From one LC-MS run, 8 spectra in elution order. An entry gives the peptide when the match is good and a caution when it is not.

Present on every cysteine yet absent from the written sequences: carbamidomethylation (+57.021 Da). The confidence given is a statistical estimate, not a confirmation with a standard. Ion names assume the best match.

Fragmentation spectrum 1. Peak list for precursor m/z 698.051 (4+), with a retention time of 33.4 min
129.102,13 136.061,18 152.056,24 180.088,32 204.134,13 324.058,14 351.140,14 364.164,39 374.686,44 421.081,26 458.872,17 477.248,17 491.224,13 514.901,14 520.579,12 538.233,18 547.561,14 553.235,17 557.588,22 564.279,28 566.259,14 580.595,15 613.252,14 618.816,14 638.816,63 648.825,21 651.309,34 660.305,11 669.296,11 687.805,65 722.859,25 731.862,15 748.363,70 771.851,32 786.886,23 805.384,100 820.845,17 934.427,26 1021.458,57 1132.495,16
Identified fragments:
- y2, 204.134
- y3, 364.164
- y4, 477.248
- y5, 564.279
- y6, 651.309
- y7, 748.363
- y7++, 374.686
- y8, 805.384
- y9, 934.427
- y10, 1021.458
- b14++, 820.845
- b14+++, 547.561
- y1-H2O, 129.102
- y11-NH3, 1132.495
- y11-H2O++, 566.259
- b4-H3PO4, 351.140
- b12-H3PO4++, 687.805
- b14-H3PO4++, 771.851
Leading candidate: GSHS[Phospho]PQRPQLHS[Phospho]PAQSEGPSSLCGK 80% / GS[Phospho]HSPQRPQLHS[Phospho]PAQSEGPSSLCGK 15%
Taxon: Homo sapiens

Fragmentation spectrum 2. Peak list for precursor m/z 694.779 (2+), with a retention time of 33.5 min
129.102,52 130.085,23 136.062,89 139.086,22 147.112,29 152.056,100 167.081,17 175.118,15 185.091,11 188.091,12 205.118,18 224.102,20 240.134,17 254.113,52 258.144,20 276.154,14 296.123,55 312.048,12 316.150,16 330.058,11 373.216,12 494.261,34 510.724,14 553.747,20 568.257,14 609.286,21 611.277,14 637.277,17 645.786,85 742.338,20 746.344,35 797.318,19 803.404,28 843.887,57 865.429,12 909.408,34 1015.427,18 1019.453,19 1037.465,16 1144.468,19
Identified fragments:
- y1, 147.112
- y2, 276.154
- y4, 494.261
- y5, 609.286
- y6, 746.344
- y7, 909.408
- y8, 1037.465
- b2, 185.091
- y1-H2O, 129.102
- y1-NH3, 130.085
- y2-H2O, 258.144
- y8-H2O, 1019.453
- y8-NH3++, 510.724
- y9-H3PO4++, 553.747
- b2-H2O, 167.081
- b3-H3PO4, 254.113
- b7-H3PO4, 797.318
- b9-H3PO4, 1015.427
- b10-H3PO4, 1144.468
- parent-H3PO4++, 645.786
Leading candidate: SPS[Phospho]QYHDFAEK 80% / S[Phospho]PSQYHDFAEK 15%
Taxon: Homo sapiens

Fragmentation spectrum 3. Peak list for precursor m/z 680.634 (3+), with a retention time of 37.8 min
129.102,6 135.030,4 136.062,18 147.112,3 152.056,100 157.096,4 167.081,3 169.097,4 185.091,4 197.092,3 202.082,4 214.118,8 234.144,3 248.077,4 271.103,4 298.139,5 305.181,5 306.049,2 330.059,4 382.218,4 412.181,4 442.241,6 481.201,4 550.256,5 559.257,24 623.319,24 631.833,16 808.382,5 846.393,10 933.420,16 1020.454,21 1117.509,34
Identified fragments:
- y1, 147.112
- y2, 234.144
- y3, 305.181
- y4, 442.241
- y8, 846.393
- y9, 933.420
- y11, 1117.509
- y11++, 559.257
- b2, 214.118
- y1-H2O, 129.102
- y11-H2O++, 550.256
- b2-NH3, 197.092
Leading candidate: VNSNS[Phospho]LDLPSSSDTTHASK 50% / VNS[Phospho]NSLDLPSSSDTTHASK 45%
Taxon: Homo sapiens

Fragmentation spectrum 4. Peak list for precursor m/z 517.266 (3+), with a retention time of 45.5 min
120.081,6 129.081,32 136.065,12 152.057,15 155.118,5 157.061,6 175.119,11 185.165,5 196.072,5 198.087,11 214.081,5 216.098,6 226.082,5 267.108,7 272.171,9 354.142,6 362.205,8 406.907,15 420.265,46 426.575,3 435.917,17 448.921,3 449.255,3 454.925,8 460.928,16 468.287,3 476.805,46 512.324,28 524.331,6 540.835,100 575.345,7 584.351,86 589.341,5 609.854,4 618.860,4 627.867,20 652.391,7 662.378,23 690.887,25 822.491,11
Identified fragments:
- y1, 175.119
- y2, 272.171
- y7++, 420.265
- y8++, 476.805
- y9++, 512.324
- y10++, 540.835
- y11++, 584.351
- b3, 216.098
- y4-NH3, 524.331
- y5-NH3, 652.391
- y7-NH3, 822.491
- y11-H2O++, 575.345
- y12-H3PO4++, 618.860
- y13-H3PO4++, 662.378
- y14-H3PO4++, 690.887
- b3-H2O, 198.087
Leading candidate: AGSS[Phospho]SGALGLQLRPR 50% / AGS[Phospho]SSGALGLQLRPR 40% / AGSSS[Phospho]GALGLQLRPR 10%
Taxon: Homo sapiens

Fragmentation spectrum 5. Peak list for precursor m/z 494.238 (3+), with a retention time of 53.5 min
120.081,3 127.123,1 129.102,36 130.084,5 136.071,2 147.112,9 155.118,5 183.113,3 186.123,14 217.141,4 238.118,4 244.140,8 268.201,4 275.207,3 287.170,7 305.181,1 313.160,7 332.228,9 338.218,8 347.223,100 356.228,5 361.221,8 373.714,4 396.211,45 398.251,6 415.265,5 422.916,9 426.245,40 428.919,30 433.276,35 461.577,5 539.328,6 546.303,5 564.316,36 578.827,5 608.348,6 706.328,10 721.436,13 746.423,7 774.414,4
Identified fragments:
- y1, 147.112
- y2, 275.207
- y3, 332.228
- y4, 433.276
- y4++, 217.141
- y5, 564.316
- b2, 244.140
- y1-H2O, 129.102
- y1-NH3, 130.084
- y4-H2O, 415.265
- y5-H2O, 546.303
- y7-H3PO4, 746.423
- y7-H3PO4++, 373.714
- b3-H3PO4, 313.160
- b4-H3PO4, 426.245
- b5-H3PO4, 539.328
- b6-H3PO4, 706.328
- parent-H3PO4+++, 461.577
- internal TGK, 287.170
Leading candidate: RSS[Phospho]LLS[Phospho]LMTGKK 95% / RS[Phospho]SLLS[Phospho]LMTGKK 5%
Matched intensity: 47% | Backbone bonds with an ion: 6 of 11 | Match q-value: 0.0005 | Taxon: Homo sapiens | Order not shown by the fragments: R1-S2, S3-L7

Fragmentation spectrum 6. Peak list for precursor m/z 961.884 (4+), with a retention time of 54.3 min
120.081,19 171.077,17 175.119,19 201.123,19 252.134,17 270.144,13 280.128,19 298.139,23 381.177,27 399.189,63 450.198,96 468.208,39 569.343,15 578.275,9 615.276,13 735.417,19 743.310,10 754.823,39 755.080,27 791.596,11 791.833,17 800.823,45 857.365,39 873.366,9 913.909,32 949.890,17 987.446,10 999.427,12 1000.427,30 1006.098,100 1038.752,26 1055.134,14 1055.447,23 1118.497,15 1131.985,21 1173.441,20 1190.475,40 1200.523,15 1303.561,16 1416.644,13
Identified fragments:
- y1, 175.119
- y4, 578.275
- b3, 298.139
- b4, 399.189
- b3-H2O, 280.128
- b4-H2O, 381.177
- b5-H2O, 468.208
- b6-H2O, 615.276
- a2, 171.077
- a3, 270.144
- F immonium, 120.081
Leading candidate: [Gln->pyro-Glu]-QSVTSFPDADAFHHQVHDDDLLS[Phospho]SS[Phospho]EEECKDR 10% / [Gln->pyro-Glu]-QSVTSFPDADAFHHQVHDDDLLS[Phospho]S[Phospho]SEEECKDR 5% / [Gln->pyro-Glu]-QSVTSFPDADAFHHQVHDDDLLSS[Phospho]S[Phospho]EEECKDR 5% / [Gln->pyro-Glu]-QS[Phospho]VTSFPDADAFHHQVHDDDLLS[Phospho]SSEEECKDR 5%

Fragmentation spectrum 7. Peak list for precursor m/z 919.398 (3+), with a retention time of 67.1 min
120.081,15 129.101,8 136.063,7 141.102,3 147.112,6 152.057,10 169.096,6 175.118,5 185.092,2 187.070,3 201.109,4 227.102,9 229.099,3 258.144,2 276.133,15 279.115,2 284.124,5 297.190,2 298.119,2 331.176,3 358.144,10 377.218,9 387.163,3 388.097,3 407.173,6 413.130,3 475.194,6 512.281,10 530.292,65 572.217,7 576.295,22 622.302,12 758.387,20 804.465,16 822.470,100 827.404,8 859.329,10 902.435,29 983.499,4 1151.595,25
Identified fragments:
- y1, 147.112
- y5, 530.292
- y7, 758.387
- b3, 276.133
- b4, 407.173
- y1-H2O, 129.101
- y2-NH3, 258.144
- y5-H2O, 512.281
- y8-H3PO4, 827.404
- y10-H3PO4, 983.499
- y12-H3PO4, 1151.595
- y12-H3PO4++, 576.295
- internal PA-CO, 141.102
- internal PA, 169.096
- internal SP, 185.092
- internal EG, 187.070
- internal EP, 227.102
- internal PM, 229.099
- internal FM, 279.115
- internal PEG, 284.124
- internal PME, 358.144
- F immonium, 120.081
Leading candidate: GAFMLEPEGMSPMEPAGVS[Phospho]PMPGTQK 90%
Matched intensity: 52% | Backbone bonds with an ion: 5 of 25 | Taxon: Homo sapiens | Order not shown by the fragments: G1-F3, L5-S19, P20-M21, P22-Q25

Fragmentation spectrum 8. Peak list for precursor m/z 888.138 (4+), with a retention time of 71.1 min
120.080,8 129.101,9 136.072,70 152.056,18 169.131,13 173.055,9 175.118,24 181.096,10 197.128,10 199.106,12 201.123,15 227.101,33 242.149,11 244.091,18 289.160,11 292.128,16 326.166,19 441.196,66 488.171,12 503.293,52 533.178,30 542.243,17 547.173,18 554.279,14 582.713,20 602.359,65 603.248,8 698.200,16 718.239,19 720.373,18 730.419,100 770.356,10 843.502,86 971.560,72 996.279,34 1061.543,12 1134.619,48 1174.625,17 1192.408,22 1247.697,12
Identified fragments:
- y1, 175.118
- y4, 503.293
- y5, 602.359
- y6, 730.419
- y7, 843.502
- y8, 971.560
- y9, 1134.619
- y10, 1247.697
- b6, 698.200
- b11-H3PO4++, 547.173
- b12-H3PO4, 1192.408
- internal PV-CO, 169.131
- internal DG, 173.055
- internal TP-H2O, 181.096
- internal PV, 197.128
- internal TP, 199.106
- internal PE, 227.101
- internal QL, 242.149
- internal QD, 244.091
- internal YQ, 292.128
- internal PEVD, 441.196
- internal PEVDL, 554.279
Leading candidate: KGS[Phospho]DDDGGDS[Phospho]PVQDIDTPEVDLYQLQVNTLR 90%
Matched intensity: 68% | Backbone bonds with an ion: 9 of 30 | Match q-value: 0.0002 | Taxon: Homo sapiens | Order not shown by the fragments: K1-D6, G7-D21, N28-L30

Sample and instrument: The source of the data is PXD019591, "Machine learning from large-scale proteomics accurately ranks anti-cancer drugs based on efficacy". The sample is from Homo sapiens. The sample: material: cancer cell line. Protease used: trypsin. Instrument for these spectra: Q Exactive Plus.